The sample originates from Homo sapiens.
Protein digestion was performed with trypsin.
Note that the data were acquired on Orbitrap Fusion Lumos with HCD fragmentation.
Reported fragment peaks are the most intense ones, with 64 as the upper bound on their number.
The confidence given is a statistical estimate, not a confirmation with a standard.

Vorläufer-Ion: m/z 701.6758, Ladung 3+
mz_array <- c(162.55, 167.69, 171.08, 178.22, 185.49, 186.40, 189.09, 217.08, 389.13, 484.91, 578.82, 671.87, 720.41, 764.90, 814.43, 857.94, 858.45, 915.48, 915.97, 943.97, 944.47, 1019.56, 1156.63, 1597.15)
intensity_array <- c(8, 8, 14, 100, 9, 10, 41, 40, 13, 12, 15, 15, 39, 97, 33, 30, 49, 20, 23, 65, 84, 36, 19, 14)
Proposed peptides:
- SEGDSVGESVHGK(+114.04)PSVVYR: 99%
Modified residues: a diglycine remnant of ubiquitin on K13; Precursor error: +1.3 ppm; Matched intensity: 72%; Order not shown by the fragments: S1-E2, G3-D4, G7-E8, S9-V10, G12-K13, P14-R19
Fragment annotation: 189.09 [a2], 217.08 [b2], 389.13 [b4], 578.82 [y9 2+], 671.87 [y11 2+], 720.41 [y6], 764.90 [y13 2+], 814.43 [y14 2+], 857.94 [y15 2+], 858.45 [y15 2+ M+1], 943.97 [y17 2+], 944.47 [y17 2+ M+1], 1019.56 [y8], 1156.63 [y9]